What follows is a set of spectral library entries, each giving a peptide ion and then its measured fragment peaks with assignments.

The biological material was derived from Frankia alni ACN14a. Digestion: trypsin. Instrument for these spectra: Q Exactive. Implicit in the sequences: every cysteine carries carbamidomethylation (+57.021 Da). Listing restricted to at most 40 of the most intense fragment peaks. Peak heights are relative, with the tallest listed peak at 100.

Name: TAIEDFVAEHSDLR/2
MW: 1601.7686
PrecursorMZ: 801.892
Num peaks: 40
120.0810 19 Imm-F
129.1027 12
136.0759 12
145.0974 30 a2
157.1337 19 int AI-28
173.0923 63 b2
175.1200 29 y1
185.1287 13 int AI
191.1183 10
199.1808 14
215.1398 11 int IE-28
219.1131 10
227.1757 10
231.0964 10
243.1337 14 int IE
246.1562 21
286.1762 20 b3
288.2032 100 y2
358.1619 21 int IED
490.2632 9 y4
520.2518 11
530.2443 11 b5
554.3065 11
627.3214 35 y5
659.3054 15 y11^2
715.8499 13 y12^2
756.3635 27 y6
827.4010 85 y7
845.4510 13
909.4334 11
910.4354 11
917.4774 17
926.4689 45 y8
981.4843 10
1039.4696 10
1073.5381 33 y9
1110.5088 21
1188.5665 40 y10
1314.7111 20
1317.6086 44 y11
Certainty: 0.99